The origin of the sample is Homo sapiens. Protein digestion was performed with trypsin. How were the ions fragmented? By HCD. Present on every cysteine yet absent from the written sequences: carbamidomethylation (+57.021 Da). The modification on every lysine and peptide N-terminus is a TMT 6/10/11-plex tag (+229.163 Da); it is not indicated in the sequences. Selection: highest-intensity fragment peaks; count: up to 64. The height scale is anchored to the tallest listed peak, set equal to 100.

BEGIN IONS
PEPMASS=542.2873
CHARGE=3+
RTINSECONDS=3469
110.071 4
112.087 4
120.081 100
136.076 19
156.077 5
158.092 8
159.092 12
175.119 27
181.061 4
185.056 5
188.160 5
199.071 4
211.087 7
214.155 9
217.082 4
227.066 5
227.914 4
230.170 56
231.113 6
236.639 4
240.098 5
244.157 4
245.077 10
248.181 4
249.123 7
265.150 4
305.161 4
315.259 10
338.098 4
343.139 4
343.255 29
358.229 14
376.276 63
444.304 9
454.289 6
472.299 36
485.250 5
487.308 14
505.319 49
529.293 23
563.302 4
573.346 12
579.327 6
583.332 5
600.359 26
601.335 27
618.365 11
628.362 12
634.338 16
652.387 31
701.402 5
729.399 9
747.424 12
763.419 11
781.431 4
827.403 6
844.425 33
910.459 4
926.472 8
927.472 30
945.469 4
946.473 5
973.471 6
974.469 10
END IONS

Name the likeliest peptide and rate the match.
LEEQDEFEK (99%)

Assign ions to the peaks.
120.08 imm F
376.28 y1
230.17 tag ion
505.32 y2
472.30 b2
844.43 b5
652.39 y3
343.26 b1
601.34 b3
487.31 y2-H2O
573.35 a3
763.42 y4-H2O
315.26 a1
245.08 internal DE
729.40 b4
444.30 a2
973.47 b6
454.29 b2-H2O
827.40 b5-NH3
701.40 a4
583.33 b3-H2O
227.07 internal DE-H2O
244.16 y2-H2O++
945.47 a6
781.43 y4
217.08 internal DE-CO

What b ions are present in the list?
b1, b2, b3, b4, b5 and b6.

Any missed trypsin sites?
No missed sites.